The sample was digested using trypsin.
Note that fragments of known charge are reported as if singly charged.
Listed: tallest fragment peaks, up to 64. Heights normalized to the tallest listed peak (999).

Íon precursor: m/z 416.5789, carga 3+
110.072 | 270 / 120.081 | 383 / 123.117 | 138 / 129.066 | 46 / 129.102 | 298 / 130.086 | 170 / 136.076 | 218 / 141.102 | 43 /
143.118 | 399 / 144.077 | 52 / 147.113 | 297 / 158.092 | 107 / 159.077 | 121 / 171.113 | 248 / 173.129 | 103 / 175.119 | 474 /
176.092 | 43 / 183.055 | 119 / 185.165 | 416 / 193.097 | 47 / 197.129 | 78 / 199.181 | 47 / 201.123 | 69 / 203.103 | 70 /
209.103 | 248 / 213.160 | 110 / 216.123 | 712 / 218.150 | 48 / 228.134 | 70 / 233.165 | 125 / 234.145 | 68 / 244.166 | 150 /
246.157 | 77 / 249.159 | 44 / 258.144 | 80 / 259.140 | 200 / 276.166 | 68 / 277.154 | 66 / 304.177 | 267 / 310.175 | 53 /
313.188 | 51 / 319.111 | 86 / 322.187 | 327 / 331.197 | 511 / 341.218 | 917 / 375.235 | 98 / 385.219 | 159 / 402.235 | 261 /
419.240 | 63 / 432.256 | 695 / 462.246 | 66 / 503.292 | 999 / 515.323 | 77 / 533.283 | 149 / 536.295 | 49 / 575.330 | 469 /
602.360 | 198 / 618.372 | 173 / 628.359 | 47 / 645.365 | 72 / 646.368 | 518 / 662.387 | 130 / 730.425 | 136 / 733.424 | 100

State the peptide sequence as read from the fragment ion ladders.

Given a precursor m/z of 416.5789 and a charge of 3+, the neutral mass equals 1246.715 Da.

y ladder, starting at 19.018 for water plus a proton, read from the C-terminus:
y1 175.119: +156.101 = R
y2 276.166: +101.047 = T
y3 375.235: +99.069 = V
y4 432.256: +57.021 = G
y5 503.292: +71.036 = A
y6 602.360: +99.068 = V
y 730.425: +128.065 = a gap that fits Q, or A + G (order open)
Delta (MH+ - last y): 517.30 = a gap (residues unknown)

b series (read from the N-terminus; start 1.007, a proton):
b2 209.103: +208.096 = a gap that fits A + H (order open)
b3 322.187: +113.084 = L/I
b4 419.240: +97.053 = P
b 575.330: +156.090 = a gap that fits R, or G + V (order open)
b 646.368: +71.038 = A

b 419.240 plus y 730.425 differs from the neutral mass plus two protons by 99.06 = V
b 575.330 plus y 730.425 differs from the neutral mass plus two protons by 57.03 = G

These steps get as far as {208.096}LPVGAVAGVTR, leaving the gaps open. Any L could be I.

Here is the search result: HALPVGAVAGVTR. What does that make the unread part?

HA accounts for the 208.096 gap (calc. 208.096).
The peptide's calculated mass is 1246.715 Da.

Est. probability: 0.99
Identified fragments:
- y5, 503.292
- y4, 432.256
- b7, 646.368
- y1, 175.119
- b6, 575.330
- b3, 322.187
- imm. H, 110.072
- b3-H2O, 304.177
- b2, 209.103
- y2-NH3, 259.140
- y6, 602.360
- a7, 618.372
- y8, 730.425
- y1-NH3, 158.092
- y3, 375.235
- int GVT, 258.144
- int VGA, 228.134
- y2, 276.166
- b4, 419.240
- b7-H2O, 628.359